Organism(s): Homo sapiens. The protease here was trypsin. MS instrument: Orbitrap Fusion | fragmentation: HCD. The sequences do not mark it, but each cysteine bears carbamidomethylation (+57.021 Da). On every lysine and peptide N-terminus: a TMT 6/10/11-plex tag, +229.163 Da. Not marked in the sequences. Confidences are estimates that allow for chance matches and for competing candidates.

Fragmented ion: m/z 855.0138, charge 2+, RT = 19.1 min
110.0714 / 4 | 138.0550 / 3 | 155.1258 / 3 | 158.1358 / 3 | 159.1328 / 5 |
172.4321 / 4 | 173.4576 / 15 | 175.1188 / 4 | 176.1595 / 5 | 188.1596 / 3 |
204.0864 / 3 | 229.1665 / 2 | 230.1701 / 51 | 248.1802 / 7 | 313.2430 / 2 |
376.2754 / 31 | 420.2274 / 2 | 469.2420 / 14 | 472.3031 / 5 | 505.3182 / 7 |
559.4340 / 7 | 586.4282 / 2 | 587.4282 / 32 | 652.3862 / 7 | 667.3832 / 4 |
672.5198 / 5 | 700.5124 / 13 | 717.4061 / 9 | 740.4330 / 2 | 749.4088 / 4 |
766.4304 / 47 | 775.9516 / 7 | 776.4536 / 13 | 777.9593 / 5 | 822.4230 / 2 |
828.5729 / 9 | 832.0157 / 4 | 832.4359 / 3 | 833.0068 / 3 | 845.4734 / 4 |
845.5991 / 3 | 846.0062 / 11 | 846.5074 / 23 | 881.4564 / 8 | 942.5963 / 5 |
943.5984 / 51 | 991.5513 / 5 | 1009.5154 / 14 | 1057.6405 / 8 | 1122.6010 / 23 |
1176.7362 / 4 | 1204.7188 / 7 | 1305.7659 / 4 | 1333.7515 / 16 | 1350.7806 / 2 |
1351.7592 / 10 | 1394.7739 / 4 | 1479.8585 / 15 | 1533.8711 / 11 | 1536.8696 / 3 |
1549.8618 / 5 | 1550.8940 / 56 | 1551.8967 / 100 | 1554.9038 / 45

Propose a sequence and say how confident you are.
KIQDNFEK, very strong, 99%

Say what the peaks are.
- 943.5984: b4
- 230.1701: intact tag
- 766.4304: y4
- 587.4282: b1
- 376.2754: y1
- 846.5074: parent-17^2
- 1122.6010: y7
- 1333.7515: b7
- 1009.5154: y6
- 700.5124: b2
- 846.0062: parent-18^2
- 828.5729: b3
- 881.4564: y5
- 1057.6405: b5
- 559.4340: a1
- 1204.7188: b6
- 505.3182: y2
- 652.3862: y3
- 472.3031: b4^2
- 672.5198: a2
- 1305.7659: a7
- 667.3832: b7^2
- 749.4088: y4-17

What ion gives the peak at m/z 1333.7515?
m/z 1333.7515 is due to b7, that is, the first 7 residues (KIQDNFE), charge 1+.

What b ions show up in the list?
b1, b2, b3, b4, b5, b6 and b7.